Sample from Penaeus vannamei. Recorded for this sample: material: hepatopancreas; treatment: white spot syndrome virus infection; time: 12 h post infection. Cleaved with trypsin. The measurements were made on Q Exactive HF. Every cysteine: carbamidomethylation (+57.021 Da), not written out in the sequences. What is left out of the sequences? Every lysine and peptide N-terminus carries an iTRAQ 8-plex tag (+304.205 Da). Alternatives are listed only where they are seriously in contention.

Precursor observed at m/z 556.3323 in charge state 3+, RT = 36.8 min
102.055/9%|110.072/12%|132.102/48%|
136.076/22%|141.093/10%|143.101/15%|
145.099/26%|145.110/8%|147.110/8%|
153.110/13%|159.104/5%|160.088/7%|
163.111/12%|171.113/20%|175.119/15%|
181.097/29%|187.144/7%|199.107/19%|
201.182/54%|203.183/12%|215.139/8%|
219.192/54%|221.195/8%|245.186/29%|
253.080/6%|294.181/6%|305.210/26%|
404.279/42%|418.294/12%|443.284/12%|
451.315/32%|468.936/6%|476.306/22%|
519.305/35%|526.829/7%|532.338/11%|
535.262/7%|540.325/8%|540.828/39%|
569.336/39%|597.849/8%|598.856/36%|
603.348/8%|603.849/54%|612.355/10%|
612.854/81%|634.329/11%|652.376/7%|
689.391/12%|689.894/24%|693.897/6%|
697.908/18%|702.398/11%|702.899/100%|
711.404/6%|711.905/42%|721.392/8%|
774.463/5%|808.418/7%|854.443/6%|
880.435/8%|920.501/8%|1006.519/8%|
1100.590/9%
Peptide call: VDKEGSPTLL (99%)
Mods: only the fixed ones; Chemical formula: C60[13C]14H127N17[15N]2O23; Precursor error: -0.7 ppm; Bonds covered: 8 of 9; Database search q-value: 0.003; Organism: Penaeus vannamei; Observed mass: 1665.975 Da; Termini: one end was not made by the enzyme
Ion assignments:
102.055/9% [E immonium]|110.072/12% [unassigned]|132.102/48% [y1]|
136.076/22% [unassigned]|141.093/10% [unassigned]|143.101/15% [unassigned]|
145.099/26% [unassigned]|145.110/8% [unassigned]|147.110/8% [unassigned]|
153.110/13% [unassigned]|159.104/5% [unassigned]|160.088/7% [unassigned]|
163.111/12% [unassigned]|171.113/20% [internal PT-CO]|175.119/15% [unassigned]|
181.097/29% [internal PT-H2O]|187.144/7% [internal TL-CO]|199.107/19% [internal PT]|
201.182/54% [unassigned]|203.183/12% [unassigned]|215.139/8% [internal TL]|
219.192/54% [unassigned]|221.195/8% [unassigned]|245.186/29% [y2]|
253.080/6% [unassigned]|294.181/6% [unassigned]|305.210/26% [cleaved tag]|
404.279/42% [b1]|418.294/12% [unassigned]|443.284/12% [y4]|
451.315/32% [unassigned]|468.936/6% [unassigned]|476.306/22% [b3^2+]|
519.305/35% [b2]|526.829/7% [unassigned]|532.338/11% [unassigned]|
535.262/7% [unassigned]|540.325/8% [unassigned]|540.828/39% [b4^2+]|
569.336/39% [b5^2+]|597.849/8% [unassigned]|598.856/36% [unassigned]|
603.348/8% [unassigned]|603.849/54% [b6-H2O^2+]|612.355/10% [unassigned]|
612.854/81% [b6^2+]|634.329/11% [unassigned]|652.376/7% [b7-H2O^2+]|
689.391/12% [unassigned]|689.894/24% [unassigned]|693.897/6% [unassigned]|
697.908/18% [unassigned]|702.398/11% [unassigned]|702.899/100% [b8-H2O^2+]|
711.404/6% [unassigned]|711.905/42% [b8^2+]|721.392/8% [unassigned]|
774.463/5% [unassigned]|808.418/7% [unassigned]|854.443/6% [unassigned]|
880.435/8% [unassigned]|920.501/8% [unassigned]|1006.519/8% [unassigned]|
1100.590/9% [unassigned]